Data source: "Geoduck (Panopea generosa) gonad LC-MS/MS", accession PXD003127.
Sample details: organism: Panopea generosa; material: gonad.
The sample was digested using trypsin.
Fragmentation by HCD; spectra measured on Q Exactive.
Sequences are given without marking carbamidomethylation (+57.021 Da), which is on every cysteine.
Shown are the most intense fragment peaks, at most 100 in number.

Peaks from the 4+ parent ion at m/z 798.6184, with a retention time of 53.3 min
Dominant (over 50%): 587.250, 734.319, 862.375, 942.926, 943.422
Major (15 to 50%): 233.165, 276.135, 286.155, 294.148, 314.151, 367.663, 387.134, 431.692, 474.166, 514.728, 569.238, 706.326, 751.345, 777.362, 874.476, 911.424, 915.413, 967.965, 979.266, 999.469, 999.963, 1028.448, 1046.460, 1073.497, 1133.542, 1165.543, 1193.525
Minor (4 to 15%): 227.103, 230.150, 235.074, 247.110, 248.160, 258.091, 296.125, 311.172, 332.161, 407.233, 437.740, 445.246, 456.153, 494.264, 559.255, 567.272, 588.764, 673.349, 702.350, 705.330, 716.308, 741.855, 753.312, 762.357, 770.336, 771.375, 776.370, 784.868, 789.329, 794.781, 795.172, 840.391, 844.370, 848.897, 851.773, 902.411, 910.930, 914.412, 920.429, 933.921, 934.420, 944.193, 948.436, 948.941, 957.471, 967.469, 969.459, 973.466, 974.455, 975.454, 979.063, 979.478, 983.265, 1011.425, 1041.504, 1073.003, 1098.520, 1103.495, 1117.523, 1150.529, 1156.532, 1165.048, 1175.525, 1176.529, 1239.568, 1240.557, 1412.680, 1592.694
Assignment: CPESLFQPSFLGMESAGIHETTYNSIM(ox)K picked at isotope +1
Reliability: 0.95
Modifications: oxidation on M27; Formula: C139H212N34O46S3; Calculated monoisotopic mass: 3189.4457 Da; Share of listed intensity explained: 64%; Bond coverage: 17 of 27; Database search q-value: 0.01; Order not fixed by the main ion series: C1-P2, P8-S9, E14-I18, H19-E20, Y23-N24, M27-K28
Labelled peaks: y(2) (294.148) | y(3) (407.233) | y(4) (494.264) | y(6) (771.375) | y(8) (973.466) | y(10) (1239.568) | y(15)++ (848.897) | y(16)++ (914.412) | y(17)++ (942.926) | y(18)++ (999.469) | y(19)++ (1073.003) | y(21)++ (1165.048) | b(2) (258.091) | b(3) (387.134) | b(4) (474.166) | b(5) (587.250) | b(6) (734.319) | b(7) (862.375) | b(9) (1046.460) | b(10) (1193.525) | y(2)-CH4SO (230.150) | y(15)-NH3++ (840.391) | y(17)-CH4SO++ (910.930) | y(17)-H2O++ (933.921) | y(17)-NH3++ (934.420) | y(18)-CH4SO++ (967.469) | y(21)-NH3++ (1156.532) | b(4)-H2O (456.153) | b(5)-H2O (569.238) | b(6)-H2O (716.308) | b(7)-H2O (844.370) | b(9)-H2O (1028.448) | b(10)-H2O (1175.525) | a(5) (559.255) | a(6) (706.326) | a(10) (1165.543) | int(PSF-H2O) (314.151) | int(PSF) (332.161) | int(PSFL) (445.246) | int(PESLFQ) (702.350) | y(17)-CH4SO++ isotope (911.424) | y(17)++ isotope (943.422) | y(18)-CH4SO++ isotope (967.965) | y(18)++ isotope (999.963) | y(19)++ isotope (1073.497) | b(10)-H2O isotope (1176.529)